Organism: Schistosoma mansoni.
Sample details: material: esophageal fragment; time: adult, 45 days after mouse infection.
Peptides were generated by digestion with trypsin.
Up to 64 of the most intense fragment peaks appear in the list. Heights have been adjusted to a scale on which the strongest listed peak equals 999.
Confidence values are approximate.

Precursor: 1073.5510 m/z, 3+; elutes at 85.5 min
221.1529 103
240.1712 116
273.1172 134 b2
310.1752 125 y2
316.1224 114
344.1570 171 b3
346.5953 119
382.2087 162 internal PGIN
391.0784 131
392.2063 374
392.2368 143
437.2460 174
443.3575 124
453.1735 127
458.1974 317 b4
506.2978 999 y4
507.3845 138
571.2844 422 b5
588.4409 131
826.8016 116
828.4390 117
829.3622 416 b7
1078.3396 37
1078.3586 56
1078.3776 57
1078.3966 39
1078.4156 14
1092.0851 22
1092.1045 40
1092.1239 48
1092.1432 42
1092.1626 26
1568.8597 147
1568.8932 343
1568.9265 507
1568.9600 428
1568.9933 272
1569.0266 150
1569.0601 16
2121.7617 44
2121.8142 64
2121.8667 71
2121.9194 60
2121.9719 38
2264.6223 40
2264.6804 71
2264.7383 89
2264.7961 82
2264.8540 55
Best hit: (+57.02)-TNANIEEISVQAFPGINVGSDLWSIPVYK
Confidence in the match: 0.40